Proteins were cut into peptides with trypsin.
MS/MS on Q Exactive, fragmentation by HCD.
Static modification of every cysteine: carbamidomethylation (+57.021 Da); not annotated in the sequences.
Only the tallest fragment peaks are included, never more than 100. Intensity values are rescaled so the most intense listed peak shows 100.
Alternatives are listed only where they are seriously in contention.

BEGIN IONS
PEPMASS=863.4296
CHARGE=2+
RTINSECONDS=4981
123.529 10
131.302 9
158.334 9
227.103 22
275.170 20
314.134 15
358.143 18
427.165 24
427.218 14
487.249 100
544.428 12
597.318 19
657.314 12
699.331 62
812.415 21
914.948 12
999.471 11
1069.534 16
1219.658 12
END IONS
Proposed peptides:
- MPESLVAWLPDPDGAK	probable, 90%
Monoisotopic mass: 1724.8444 Da
Error: +0.2 ppm
Explained intensity: 74%
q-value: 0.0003
Neutral mass: 1724.845 Da
Fragment ions: {"227.103": "int PE", "275.170": "y3+", "314.134": "int PES", "358.143": "b3+", "427.165": "b4-H2O+", "427.218": "int PESL", "487.249": "y5+", "699.331": "y7+", "812.415": "y8+", "1069.534": "y10+"}